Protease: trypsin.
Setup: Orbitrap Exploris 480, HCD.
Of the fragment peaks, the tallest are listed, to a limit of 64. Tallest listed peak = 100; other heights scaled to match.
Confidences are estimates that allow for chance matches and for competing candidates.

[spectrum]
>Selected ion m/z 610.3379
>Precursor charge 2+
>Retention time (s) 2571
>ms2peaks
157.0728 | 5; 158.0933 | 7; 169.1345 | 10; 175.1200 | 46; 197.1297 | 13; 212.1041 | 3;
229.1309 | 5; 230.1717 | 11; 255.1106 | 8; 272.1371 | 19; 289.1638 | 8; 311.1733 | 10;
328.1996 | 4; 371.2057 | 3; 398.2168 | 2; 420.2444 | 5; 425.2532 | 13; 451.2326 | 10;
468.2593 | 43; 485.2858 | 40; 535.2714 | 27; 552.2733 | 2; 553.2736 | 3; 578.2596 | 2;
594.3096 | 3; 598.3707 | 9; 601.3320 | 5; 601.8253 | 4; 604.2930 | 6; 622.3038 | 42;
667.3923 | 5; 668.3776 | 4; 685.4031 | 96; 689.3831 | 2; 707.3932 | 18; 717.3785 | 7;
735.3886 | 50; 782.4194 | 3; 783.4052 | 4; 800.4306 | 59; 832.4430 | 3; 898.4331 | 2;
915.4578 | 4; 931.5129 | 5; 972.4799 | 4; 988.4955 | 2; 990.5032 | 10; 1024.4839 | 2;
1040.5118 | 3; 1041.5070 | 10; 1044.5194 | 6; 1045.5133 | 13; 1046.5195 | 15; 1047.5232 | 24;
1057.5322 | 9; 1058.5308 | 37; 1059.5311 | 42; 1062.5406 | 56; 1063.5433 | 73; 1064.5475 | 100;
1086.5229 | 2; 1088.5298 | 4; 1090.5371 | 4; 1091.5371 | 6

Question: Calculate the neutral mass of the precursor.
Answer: It is 1218.661 Da, since (m/z − 1.00728) × 2 gives that value.

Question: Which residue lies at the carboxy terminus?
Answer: R, that is, arginine.

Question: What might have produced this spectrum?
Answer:
1. [+304.2071]-DDSIPVNR (confidence 99%)

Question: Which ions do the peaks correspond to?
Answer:
y1-NH3	158.0933
internal-PV-CO	169.1345
y1	175.1200
internal-PV	197.1297
y2-NH3	272.1371
y2	289.1638
internal-PVN	311.1733
y3-NH3	371.2057
b1	420.2444
y4-NH3	468.2593
y4	485.2858
b2	535.2714
a3	594.3096
y5	598.3707
parent-H2O 2+	601.3320
parent-NH3 2+	601.8253
b3-H2O	604.2930
b3	622.3038
y6-H2O	667.3923
y6-NH3	668.3776
y6	685.4031
a4	707.3932
b4-H2O	717.3785
b4	735.3886
y7-H2O	782.4194
y7-NH3	783.4052
y7	800.4306
b5	832.4430
b6	931.5129

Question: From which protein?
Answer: Electron transfer flavoprotein-ubiquinone oxidoreductase, mitochondrial (Etfdh, Q921G7), residues 540 to 547.